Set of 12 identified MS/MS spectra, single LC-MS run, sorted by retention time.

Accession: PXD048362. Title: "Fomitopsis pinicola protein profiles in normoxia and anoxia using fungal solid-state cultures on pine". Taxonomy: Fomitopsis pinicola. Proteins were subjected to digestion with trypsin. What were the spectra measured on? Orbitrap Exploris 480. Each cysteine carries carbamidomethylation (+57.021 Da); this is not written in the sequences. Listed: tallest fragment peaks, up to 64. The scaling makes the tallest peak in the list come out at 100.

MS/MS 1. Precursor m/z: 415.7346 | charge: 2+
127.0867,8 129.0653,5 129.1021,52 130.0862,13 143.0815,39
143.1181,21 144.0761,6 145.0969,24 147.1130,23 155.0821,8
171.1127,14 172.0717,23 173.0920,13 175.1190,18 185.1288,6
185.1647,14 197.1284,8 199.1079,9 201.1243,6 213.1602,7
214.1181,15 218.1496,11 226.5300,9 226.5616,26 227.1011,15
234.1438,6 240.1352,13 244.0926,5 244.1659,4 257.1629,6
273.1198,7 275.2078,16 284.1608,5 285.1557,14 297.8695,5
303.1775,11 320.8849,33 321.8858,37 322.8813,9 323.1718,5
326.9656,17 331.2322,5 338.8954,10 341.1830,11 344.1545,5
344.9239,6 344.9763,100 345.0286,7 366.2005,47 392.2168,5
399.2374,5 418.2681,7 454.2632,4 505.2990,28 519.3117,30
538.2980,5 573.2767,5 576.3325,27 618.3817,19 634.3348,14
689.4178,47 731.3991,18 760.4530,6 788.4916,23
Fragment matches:
129.10 y1-18
130.09 y1-17
147.11 y1
197.13 b2
234.14 y2
366.20 y7^2
392.22 y4
505.30 y5
634.33 y6
731.40 y7
Best candidate: VPELGTSK (99%)
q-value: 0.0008
Likely interfering peptide: AAAVTSLAK/2 at m/z 416.25, with b2 143.08, b3 214.12, y2 218.15, y3 331.23, y4 418.27, y5 519.31, y6 618.38, y7 689.42, y8 760.45

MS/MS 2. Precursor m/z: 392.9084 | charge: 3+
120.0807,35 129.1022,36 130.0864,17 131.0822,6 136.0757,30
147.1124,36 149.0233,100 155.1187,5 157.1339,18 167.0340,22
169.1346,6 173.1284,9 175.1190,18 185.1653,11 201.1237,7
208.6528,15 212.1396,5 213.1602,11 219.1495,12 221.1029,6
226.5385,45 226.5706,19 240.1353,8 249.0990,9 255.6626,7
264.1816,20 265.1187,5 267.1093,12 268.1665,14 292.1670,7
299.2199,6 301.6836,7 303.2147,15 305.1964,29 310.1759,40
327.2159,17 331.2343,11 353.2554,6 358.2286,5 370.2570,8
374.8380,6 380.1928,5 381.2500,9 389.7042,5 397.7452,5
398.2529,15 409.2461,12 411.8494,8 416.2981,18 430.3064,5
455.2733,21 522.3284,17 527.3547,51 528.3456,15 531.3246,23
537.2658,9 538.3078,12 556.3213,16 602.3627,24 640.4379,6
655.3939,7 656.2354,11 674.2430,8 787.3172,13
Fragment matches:
129.10 y1-18
130.09 y1-17
136.08 immonium Y
147.11 y1
292.17 y2-18
299.22 a3
310.18 y2
327.22 b3
370.26 a4
398.25 b4
409.25 y3
455.27 b5
522.33 y4
538.31 b6-18
556.32 b6
655.39 b7
Best candidate: RGLAGTVLVYK (99%)
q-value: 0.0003

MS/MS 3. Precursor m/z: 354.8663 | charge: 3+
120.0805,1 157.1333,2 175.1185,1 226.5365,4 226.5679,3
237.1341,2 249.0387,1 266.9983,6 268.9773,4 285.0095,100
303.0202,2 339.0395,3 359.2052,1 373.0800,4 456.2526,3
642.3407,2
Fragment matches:
157.13 a2
175.12 y1
359.21 y3
456.25 y4
642.34 y5
Best candidate: ALVHWPPSR (90%)
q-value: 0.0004

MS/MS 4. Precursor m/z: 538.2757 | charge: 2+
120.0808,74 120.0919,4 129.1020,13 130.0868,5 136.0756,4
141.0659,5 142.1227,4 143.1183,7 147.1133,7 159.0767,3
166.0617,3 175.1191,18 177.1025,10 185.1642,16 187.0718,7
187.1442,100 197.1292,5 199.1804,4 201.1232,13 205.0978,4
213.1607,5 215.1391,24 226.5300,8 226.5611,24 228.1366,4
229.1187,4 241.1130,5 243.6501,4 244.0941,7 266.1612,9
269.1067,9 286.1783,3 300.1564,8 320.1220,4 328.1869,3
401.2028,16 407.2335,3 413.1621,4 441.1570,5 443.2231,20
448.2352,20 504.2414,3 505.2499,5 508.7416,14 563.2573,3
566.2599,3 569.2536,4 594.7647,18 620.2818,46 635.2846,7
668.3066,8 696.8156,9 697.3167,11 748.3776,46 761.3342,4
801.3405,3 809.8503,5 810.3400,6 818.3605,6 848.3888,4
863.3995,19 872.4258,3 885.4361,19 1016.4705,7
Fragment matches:
175.12 y1
185.16 a2
213.16 b2
328.19 b3
504.24 y4
635.28 y5
748.38 y6
863.40 y7
Best candidate: VIDIMAEER (99%)
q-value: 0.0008

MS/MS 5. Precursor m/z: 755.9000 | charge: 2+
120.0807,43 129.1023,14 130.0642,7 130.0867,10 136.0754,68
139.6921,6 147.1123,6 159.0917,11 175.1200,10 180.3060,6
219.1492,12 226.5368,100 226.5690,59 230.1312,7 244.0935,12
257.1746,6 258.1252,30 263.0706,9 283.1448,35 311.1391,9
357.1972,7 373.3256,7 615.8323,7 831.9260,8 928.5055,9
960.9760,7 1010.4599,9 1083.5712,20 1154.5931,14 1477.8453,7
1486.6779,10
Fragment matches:
159.09 immonium W
175.12 y1
230.13 a2
258.13 b2
357.20 b3
1083.57 y9
1154.59 y10
Best candidate: AWVATTGNLVWHR (90%)
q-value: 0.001

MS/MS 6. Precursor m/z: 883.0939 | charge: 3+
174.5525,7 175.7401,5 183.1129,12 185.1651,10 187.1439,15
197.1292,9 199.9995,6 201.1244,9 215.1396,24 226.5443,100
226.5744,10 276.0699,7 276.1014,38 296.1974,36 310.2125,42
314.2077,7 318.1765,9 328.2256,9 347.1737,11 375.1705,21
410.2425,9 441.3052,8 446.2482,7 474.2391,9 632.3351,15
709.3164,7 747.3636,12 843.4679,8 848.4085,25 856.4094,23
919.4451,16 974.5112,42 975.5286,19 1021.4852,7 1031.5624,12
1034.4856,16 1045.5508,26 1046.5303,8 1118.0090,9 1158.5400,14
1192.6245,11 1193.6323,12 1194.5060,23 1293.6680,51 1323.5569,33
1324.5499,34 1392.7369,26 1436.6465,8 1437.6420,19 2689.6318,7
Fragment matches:
183.11 b2-18
201.12 b2
296.20 b3-18
314.21 b3
318.18 y3
709.32 y6
856.41 y15^2
1021.49 y9
1118.01 y20^2
1158.54 y10
Best candidate: VTLVGYTSDPQAEQHAIQFDENGK (90%)
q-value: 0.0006
Likely interfering peptide: LTILECDATDAASVER/2 at m/z 882.43, with b2 215.14, b3 328.23, b4 441.31, y6 632.34, y7 747.36, y8 848.41, y9 919.45, y11 1194.51, y12 1323.56

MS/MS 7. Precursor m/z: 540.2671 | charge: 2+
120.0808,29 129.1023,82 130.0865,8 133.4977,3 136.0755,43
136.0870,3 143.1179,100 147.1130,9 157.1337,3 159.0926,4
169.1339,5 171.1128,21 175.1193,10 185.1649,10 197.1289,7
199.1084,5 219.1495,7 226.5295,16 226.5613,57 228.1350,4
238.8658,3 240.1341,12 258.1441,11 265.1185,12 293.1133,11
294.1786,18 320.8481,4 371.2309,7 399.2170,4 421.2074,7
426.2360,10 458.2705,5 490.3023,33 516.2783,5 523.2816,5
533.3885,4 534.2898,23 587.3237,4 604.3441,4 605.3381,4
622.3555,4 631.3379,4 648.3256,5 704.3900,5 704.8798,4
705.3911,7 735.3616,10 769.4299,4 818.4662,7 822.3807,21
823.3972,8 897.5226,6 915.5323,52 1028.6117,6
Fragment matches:
159.09 immonium W
175.12 y1
240.13 b3-18
258.14 b3
648.33 y4
735.36 y5
822.38 y6
Best candidate: SGLSSWTWR (90%)
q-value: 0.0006
Likely interfering peptide: AVYEKIPTLNPVFK/3 at m/z 540.31, with y1 147.11, b2 171.11, y4 490.30, y5 604.34, y8 915.53, y9 1028.61

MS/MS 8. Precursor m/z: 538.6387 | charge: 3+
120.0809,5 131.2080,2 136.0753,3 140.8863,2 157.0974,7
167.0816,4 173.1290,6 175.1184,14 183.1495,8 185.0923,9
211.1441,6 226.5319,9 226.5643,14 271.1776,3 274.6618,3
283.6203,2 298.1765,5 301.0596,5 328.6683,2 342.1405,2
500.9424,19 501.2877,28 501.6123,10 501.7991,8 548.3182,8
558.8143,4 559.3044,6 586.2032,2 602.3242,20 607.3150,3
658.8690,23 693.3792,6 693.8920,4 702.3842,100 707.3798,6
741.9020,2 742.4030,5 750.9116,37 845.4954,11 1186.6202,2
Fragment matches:
136.08 immonium Y
157.10 int. PS-28
167.08 int. PS-18
175.12 y1
183.15 a2
185.09 int. PS
211.14 b2
298.18 b3
500.94 y13^3
602.32 y10^2
658.87 y11^2
693.38 y12-18^2
702.38 y12^2
741.90 y13-18^2
742.40 y13-17^2
750.91 y13^2
1186.62 y10-17
Best candidate: LPSITDRPSLPYVR (90%)
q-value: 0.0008

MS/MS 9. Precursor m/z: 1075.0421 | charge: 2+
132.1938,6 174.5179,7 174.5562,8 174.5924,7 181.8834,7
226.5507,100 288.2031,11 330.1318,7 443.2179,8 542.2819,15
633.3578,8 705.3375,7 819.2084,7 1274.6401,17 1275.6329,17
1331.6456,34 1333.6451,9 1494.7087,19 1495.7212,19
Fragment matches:
288.20 y2
330.13 int. AEE
542.28 b5
1274.64 y13
1275.63 y13+i
1331.65 y14
1494.71 y15
1495.72 y15+i
Best candidate: VAEELIYGPANVTSGASSDLR (90%)
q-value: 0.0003

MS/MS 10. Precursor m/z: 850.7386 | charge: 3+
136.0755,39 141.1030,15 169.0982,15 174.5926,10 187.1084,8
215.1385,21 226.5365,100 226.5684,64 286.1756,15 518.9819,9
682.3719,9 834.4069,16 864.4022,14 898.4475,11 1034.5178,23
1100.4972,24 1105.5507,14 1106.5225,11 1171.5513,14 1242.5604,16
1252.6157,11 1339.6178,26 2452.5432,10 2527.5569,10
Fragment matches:
136.08 immonium Y
682.37 y5
864.40 b7
898.45 y7
1100.50 y9
1171.55 y10
1242.56 y11
1339.62 y12
Best candidate: CGFKEIEIAYPAASDTDFNFVR (90%)
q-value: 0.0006

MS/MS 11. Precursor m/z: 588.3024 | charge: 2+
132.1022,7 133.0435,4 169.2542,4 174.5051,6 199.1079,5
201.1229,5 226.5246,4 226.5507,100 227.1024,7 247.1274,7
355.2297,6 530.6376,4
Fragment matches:
132.10 y1
133.04 immonium C(cam)
247.13 y2
355.23 b3
Best candidate: QLILDSCVDL (90%)
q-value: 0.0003

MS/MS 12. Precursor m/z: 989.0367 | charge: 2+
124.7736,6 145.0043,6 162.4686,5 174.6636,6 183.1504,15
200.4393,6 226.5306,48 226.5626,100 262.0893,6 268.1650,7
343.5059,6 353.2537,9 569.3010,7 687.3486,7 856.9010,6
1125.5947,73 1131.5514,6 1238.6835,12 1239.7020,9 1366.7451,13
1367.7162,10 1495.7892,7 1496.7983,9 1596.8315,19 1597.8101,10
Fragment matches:
268.17 b3
687.35 y5
1125.59 y9
1238.68 y10
1366.75 y11
1495.79 y12
1496.80 y12+i
1596.83 y13
Best candidate: LGPITEQLPLVETYFTR (90%)
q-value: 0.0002